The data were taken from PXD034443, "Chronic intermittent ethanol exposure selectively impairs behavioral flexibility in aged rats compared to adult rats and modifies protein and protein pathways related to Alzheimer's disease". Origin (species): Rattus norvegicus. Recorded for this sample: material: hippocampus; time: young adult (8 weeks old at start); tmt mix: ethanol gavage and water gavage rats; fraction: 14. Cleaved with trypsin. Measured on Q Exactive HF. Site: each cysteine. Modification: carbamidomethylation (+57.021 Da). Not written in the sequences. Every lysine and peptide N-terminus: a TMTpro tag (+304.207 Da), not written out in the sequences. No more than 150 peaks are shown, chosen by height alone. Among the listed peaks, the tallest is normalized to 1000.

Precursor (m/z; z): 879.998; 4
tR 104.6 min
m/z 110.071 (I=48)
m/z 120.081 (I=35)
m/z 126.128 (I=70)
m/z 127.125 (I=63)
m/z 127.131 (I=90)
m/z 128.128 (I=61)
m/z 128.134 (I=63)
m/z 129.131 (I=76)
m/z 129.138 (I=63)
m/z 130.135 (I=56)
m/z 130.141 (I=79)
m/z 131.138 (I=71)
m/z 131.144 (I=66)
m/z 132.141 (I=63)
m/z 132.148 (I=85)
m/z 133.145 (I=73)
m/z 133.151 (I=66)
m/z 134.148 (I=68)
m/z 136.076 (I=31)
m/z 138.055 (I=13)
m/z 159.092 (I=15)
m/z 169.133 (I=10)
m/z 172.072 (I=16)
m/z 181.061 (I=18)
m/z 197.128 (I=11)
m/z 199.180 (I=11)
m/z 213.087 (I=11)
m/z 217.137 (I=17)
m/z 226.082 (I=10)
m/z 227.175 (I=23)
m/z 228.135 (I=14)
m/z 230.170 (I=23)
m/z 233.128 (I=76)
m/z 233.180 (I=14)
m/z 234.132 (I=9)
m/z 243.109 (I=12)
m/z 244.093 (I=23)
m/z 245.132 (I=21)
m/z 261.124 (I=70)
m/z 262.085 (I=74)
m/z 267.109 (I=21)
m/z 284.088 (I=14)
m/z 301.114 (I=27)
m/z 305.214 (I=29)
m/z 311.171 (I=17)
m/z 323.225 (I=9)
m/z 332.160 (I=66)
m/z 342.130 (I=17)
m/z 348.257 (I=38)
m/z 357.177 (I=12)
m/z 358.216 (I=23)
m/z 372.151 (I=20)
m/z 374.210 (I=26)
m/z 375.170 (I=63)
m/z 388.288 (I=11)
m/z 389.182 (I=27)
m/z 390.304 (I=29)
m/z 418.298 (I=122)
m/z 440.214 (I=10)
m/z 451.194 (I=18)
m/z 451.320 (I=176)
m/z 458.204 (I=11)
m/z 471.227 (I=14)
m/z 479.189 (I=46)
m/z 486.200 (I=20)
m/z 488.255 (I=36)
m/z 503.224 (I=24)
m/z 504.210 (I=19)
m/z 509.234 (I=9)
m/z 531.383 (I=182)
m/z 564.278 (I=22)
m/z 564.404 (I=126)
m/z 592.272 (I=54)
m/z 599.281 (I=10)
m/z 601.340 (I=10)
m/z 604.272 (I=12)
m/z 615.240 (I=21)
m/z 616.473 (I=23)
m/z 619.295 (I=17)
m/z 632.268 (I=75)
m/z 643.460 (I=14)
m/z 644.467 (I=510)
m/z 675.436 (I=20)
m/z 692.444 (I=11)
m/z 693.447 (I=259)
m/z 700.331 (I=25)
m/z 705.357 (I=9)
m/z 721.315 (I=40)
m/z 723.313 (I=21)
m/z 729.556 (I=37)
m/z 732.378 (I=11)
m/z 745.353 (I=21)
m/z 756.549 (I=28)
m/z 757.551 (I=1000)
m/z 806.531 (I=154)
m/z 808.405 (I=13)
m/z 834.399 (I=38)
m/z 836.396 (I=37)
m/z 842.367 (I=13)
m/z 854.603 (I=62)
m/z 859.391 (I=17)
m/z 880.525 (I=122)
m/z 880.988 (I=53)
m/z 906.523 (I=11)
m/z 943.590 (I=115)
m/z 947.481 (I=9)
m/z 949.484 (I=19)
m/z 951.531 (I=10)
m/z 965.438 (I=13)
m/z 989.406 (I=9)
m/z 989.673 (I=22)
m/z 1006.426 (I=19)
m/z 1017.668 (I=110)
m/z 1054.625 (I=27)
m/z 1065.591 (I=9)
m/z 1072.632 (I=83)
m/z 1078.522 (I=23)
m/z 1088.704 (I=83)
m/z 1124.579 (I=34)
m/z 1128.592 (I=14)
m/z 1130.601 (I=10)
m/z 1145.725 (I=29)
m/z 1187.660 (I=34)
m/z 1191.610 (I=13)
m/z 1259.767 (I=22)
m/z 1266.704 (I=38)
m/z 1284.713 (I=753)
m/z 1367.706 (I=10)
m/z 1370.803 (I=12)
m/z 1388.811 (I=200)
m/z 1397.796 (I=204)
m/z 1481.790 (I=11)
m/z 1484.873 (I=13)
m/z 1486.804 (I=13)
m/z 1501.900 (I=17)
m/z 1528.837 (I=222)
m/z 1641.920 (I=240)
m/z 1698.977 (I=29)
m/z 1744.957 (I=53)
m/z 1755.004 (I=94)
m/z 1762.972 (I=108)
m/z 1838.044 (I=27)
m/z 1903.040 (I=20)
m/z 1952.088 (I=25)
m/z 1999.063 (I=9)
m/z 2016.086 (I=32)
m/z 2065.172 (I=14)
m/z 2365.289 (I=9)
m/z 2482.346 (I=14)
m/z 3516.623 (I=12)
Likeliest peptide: ILLLPYAGNELNM(ox)IIMLPDEHIELK
Confidence: 0.99
PTMs: oxidation on M13
Formula: C149[13C]14H268N32[15N]4O44S2
Theoretical neutral mass: 3515.9633 Da
Share of listed intensity explained: 87%
Bond coverage: 24 of 24
Taxon: Rattus norvegicus
Measured neutral mass: 3515.963 Da
Residues the ladder does not order: none
Fragment annotation: 757.551 is b4; 1284.713 is y8; 644.467 is b3; 693.447 is y3; 1641.920 is y11; 1528.837 is y10; 1397.796 is y9; 1388.811 is b10; 531.383 is b2; 451.320 is y1; 806.531 is y4; 564.404 is y2; 418.298 is b1; 943.590 is y5; 1017.668 is b6; 1762.972 is b13; 1755.004 is y12; 127.131 is tag reporter; 132.148 is tag reporter; 1088.704 is b7; 1072.632 is y6; 130.141 is tag reporter; 129.131 is tag reporter; 233.128 is internal PY-CO; 632.268 is internal PYAGNE; 262.085 is internal NM(ox); 133.145 is tag reporter; 131.138 is tag reporter; 126.128 is tag reporter; 261.124 is internal PY; 134.148 is tag reporter; 133.151 is tag reporter; 131.144 is tag reporter; 332.160 is internal PYA; 127.125 is tag reporter; 375.170 is internal LNM(ox); 128.134 is tag reporter; 132.141 is tag reporter; 129.138 is tag reporter; 854.603 is b5; 128.128 is tag reporter; 130.135 is tag reporter; 592.272 is internal PDEHI; 1744.957 is b13-H2O; 110.071 is imm. H; 479.189 is internal PDEH; 721.315 is internal PDEHIE; 1266.704 is y8-H2O; 729.556 is a4; 488.255 is internal LNM(ox)I; 1187.660 is y7; 2016.086 is y14; 136.076 is imm. Y; 305.214 is cleaved tag; 1145.725 is b8; 390.304 is a1; 1698.977 is b13-CH4SO; 1054.625 is y6-H2O; 301.114 is internal GNE; 1838.044 is y13-CH4SO; 389.182 is internal PYAG; 374.210 is internal LPY; 1952.088 is y14-CH4SO; 503.224 is internal PYAGN; 616.473 is a3; 358.216 is y6 3+; 244.093 is internal NE; 227.175 is internal LL; 1259.767 is b9; 989.673 is a6; 267.109 is internal EH; 245.132 is internal IM; 675.436 is y3-H2O; 372.151 is internal AGNE; 504.210 is internal ELNM(ox); 342.130 is internal PDE; 217.137 is internal IM-CO; 1501.900 is b11; 172.072 is internal GN; 228.135 is internal LN; 2065.172 is y15-CH4SO; 1484.873 is b11-NH3; 243.109 is internal AGN; 1370.803 is b10-H2O; 357.177 is internal NEL; 199.180 is internal LL-CO; 213.087 is internal PD; 226.082 is internal NE-H2O; 951.531 is y13 2+; 509.234 is internal EHIE; 1999.063 is y14-NH3; 2365.289 is y18-CH4SO; 234.132 is internal PY-CO M+1